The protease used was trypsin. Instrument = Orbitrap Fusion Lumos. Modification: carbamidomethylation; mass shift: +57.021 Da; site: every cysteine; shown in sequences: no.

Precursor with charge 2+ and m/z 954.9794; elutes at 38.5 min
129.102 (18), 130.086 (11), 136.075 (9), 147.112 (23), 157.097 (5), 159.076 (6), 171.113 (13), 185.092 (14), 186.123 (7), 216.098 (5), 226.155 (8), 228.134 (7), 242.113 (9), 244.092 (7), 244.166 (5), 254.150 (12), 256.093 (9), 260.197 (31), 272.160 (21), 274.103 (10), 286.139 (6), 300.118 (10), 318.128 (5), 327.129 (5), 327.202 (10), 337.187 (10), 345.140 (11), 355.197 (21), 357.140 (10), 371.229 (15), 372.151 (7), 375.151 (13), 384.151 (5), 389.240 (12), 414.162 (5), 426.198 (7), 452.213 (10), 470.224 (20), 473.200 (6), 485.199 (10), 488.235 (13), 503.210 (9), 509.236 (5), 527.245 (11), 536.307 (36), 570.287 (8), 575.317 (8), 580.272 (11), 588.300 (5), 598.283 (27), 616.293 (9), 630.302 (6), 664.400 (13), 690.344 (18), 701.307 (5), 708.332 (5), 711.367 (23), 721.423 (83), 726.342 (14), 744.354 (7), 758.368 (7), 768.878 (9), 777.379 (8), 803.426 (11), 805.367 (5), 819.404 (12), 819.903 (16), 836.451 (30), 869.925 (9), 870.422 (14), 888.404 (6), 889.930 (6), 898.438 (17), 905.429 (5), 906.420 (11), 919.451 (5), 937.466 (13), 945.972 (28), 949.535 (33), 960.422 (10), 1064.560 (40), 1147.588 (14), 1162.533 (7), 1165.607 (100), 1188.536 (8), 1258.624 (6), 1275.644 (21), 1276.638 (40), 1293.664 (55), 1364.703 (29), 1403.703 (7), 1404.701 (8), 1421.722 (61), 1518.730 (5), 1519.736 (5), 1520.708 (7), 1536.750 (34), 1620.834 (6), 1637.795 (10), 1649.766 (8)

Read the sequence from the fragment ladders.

Neutral mass 1907.944 Da (precursor m/z 954.9794, 2+).

In the y series, reading runs from the C-terminus and begins at water plus a proton (19.018):
y1 147.112: +128.094 = K
y2 260.197: +113.085 = L/I
y3 389.240: +129.043 = E
y4 536.307: +147.067 = F
y5 664.400: +128.093 = K
y6 721.423: +57.023 = G
y7 836.451: +115.028 = D
y8 949.535: +113.084 = L/I
y9 1064.560: +115.025 = D
y10 1165.607: +101.047 = T
y11 1293.664: +128.057 = Q
y12 1364.703: +71.039 = A
y13 1421.722: +57.019 = G
y14 1536.750: +115.028 = D
y15 1637.795: +101.045 = T
What remains between the final y ion and the whole peptide (MH+)? 271.16 = residues not identified by this step

b series, reading in from the N-terminus, initial value a proton (1.007):
b2 171.113: +170.106 = perhaps A + V, or G + L/I (order unknown)
b3 272.160: +101.047 = T
b5 488.235: +216.075 = perhaps D + T, or E + S (order unknown)
b? 616.293: +128.058 = perhaps Q, or A + G (order unknown)
b? 744.354: +128.061 = Q
b? 960.422: +216.068 = perhaps D + T, or E + S (order unknown)
b? 1188.536: +228.114 = perhaps D + L/I, or E + V (order unknown)
b? 1520.708: +332.172 = residues not identified by this step
b? 1649.766: +129.058 = E
Remainder from the last b ion to MH+ minus water: 241.17 = perhaps K + L/I (order unknown)

So far the sequence reads <170.106>TTDGAQTDLDGKFELK, with masses in place of the unread parts. I and L are not distinguished.

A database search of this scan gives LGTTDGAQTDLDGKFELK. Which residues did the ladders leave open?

The gap of 170.106 is LG, calculated 170.106.
The whole peptide comes to 1907.948 Da, against 1907.944 measured.

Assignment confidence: 99%
Explained peaks:
| m/z | ion |
|---|---|
| 1165.607 | y10 |
| 721.423 | y6 |
| 1421.722 | y13 |
| 1293.664 | y11 |
| 1064.560 | y9 |
| 1276.638 | y11-NH3 |
| 536.307 | y4 |
| 1536.750 | y14 |
| 949.535 | y8 |
| 260.197 | y2 |
| 836.451 | y7 |
| 1364.703 | y12 |
| 945.972 | prec-H2O++ |
| 598.283 | b7-H2O |
| 711.367 | y13++ |
| 147.112 | y1 |
| 272.160 | b3 |
| 355.197 | b4-H2O |
| 1275.644 | y11-H2O |
| 470.224 | b5-H2O |
| 129.102 | y1-H2O |
| 898.438 | y17++ |
| 819.903 | y15++ 13C |
| 371.229 | y3-H2O |
| 1147.588 | y10-H2O |
| 870.422 | y16++ 13C |
| 726.342 | b8-H2O |
| 375.151 | int GTTD |
| 664.400 | y5 |
| 171.113 | b2 |
| 488.235 | b5 |
| 389.240 | y3 |
| 254.150 | b3-H2O |
| 819.404 | y15++ |
| 130.086 | y1-NH3 |
| 527.245 | b6-H2O |
| 345.140 | int QTD |
| 300.118 | int TTD-H2O |
| 1637.795 | y15 |
| 274.103 | int TDG |
| 960.422 | b10 |
| 768.878 | y14++ |
| 869.925 | y16++ |
| 616.293 | b7 |
| 256.093 | int TDG-H2O |
| 1649.766 | b16 |
| 1188.536 | b12 |
| 1404.701 | y13-NH3 |
| 744.354 | b8 |
| 372.151 | int DGAQ |
| 1520.708 | b15 |
| 186.123 | int GK |
| 244.092 | int DGA |
| 1403.703 | y13-H2O |
| 286.139 | int LDG |
| 159.076 | int GT |
| 889.930 | y17-NH3++ |
| 244.166 | a3 |
| 327.129 | int QTD-H2O |
| 1519.736 | y14-NH3 |
| 588.300 | a7 |
| 318.128 | int TTD |
| 1518.730 | y14-H2O |